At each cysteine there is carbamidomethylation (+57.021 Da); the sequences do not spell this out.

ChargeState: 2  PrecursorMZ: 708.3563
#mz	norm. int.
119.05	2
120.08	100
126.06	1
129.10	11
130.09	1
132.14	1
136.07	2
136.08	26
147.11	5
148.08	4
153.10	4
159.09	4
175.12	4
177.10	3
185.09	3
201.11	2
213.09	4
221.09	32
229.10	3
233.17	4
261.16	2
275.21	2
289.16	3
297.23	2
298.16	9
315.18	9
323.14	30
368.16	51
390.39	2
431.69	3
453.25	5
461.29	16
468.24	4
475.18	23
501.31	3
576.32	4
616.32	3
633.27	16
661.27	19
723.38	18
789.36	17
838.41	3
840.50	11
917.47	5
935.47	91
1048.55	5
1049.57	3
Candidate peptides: {"YGFLPDFDWKK": "99%"}
Elemental formula: C71H94N14O17 | Calculated monoisotopic mass: 1414.6921 Da | Error: +4.2 ppm | Share of listed intensity explained: 79% | From protein: 2-phosphoxylose phosphatase 1 (PXYLP1, Q8TE99) | Species: Homo sapiens | Order not shown by the fragments: Y1-G2
Ion assignments: 147.11 y1 +K; 275.21 y2 +K; 461.29 y3 +W; 576.32 y4 +D; 723.38 y5 +F; 838.41 y6 +D; 935.47 y7 +P; 468.24 y7++; 1048.55 y8 +L; 221.09 b2 +YG; 368.16 b3 +F; 129.10 y1-H2O; 130.09 y1-NH3; 185.09 PD-CO internal; 213.09 PD internal; 233.17 FL-CO internal; 261.16 FL internal; 315.18 WK internal; 475.18 PDFD internal; 661.27 PDFDW internal; 789.36 PDFDWK internal; 120.08 F immonium; 136.08 Y immonium; 159.09 W immonium

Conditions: The sample was taken from Homo sapiens. Note that fragmentation was by HCD.